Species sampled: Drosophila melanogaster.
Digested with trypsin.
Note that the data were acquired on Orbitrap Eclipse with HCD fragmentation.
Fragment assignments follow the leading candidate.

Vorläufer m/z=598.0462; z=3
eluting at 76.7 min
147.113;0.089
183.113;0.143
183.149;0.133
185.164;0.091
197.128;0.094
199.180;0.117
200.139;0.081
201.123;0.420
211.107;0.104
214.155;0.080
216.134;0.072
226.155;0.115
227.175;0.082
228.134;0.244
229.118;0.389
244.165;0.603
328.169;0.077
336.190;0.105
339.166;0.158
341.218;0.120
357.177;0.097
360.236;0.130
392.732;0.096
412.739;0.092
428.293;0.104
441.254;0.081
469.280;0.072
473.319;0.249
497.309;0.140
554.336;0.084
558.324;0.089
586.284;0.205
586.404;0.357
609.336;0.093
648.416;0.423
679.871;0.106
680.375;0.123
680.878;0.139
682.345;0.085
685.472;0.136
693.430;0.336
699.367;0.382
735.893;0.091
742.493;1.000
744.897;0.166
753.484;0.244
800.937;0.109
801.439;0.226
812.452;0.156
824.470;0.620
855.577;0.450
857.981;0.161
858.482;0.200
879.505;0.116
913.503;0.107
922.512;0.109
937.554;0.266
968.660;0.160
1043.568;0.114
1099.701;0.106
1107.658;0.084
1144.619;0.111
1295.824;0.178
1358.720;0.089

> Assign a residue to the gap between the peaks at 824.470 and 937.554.
Observed difference: 113.084. Matching residue: leucine or isoleucine (L/I). Residue mass: 113.084.

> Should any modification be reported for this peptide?
The answer is no.

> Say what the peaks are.
147.113 y1 +K, 360.236 y3 +GR, 473.319 y4 +I, 586.404 y5 +L, 685.472 y6 +V, 742.493 y7 +G, 855.577 y8 +L, 428.293 y8++, 968.660 y9 +I, 1099.701 y10 +M, 1295.824 y12 +PV, 648.416 y12++, 753.484 y14++ +PI, 497.309 b5, 693.430 b7 +PV, 824.470 b8 +M, 412.739 b8++, 937.554 b9 +I, 469.280 b9++, 1107.658 b11 +LG, 554.336 b11++, 197.128 int PV, 199.180 int IL-CO, 200.139 int AK, 226.155 int KP, 227.175 int IL, 328.169 int PVM, 441.254 int IPVM

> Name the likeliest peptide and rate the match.
SAKPIPVMILGVLIGRK
Probability correct: 0.99
Alternatives: n/a
Another precursor seems to contribute: LDDKNLLVEVQLLESKTYHALSNLPK (5+), giving 229.118 b2, 244.165 y2, 558.324 y5, 586.284 b5, 699.367 b6, 812.452 b7, 879.505 y8